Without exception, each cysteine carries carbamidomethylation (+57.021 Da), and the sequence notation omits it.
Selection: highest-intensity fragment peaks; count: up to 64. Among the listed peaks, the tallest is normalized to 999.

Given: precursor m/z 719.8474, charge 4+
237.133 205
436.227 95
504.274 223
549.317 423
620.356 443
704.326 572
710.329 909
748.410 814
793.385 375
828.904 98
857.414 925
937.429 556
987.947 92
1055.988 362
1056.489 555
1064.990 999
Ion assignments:
- 504.274: y4
- 793.385: y13(2+)
- 828.904: y14(2+)
- 857.414: y15(2+)
- 937.429: y16(2+)
- 987.947: y17(2+)
- 1064.990: y19(2+)
- 710.329: y19(3+)
- 237.133: b2
- 436.227: b4
- 549.317: b5
- 620.356: b6
- 748.410: b7
- 1055.988: y19-H2O(2+)
- 1056.489: y19-H2O(2+) 13C
Interpretation: VHAQLAQPGTCGAGYNTLRFDDEVTR, probability 0.90
Modifications: only the fixed ones | Molecular formula: C122H190N38O41S | Cleavages seen: 11 of 25 | From protein: Exodeoxyribonuclease I (sbcB, Q88N51) | Taxon: Pseudomonas putida | Order taken from the database: V1-H2, A3-Q4, P8-G9, G14-D22, E23-R26

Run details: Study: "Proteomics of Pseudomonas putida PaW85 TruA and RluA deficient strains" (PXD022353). The sample was sourced from Pseudomonas putida KT2440. Recorded for this sample: strain: PaW85 (KT2440 isogenic); material: whole cells; genotype: wild type; medium: M9 glucose + casamino acids; time: mid-log phase. Enzyme: trypsin. Spectrometer: LTQ Orbitrap XL.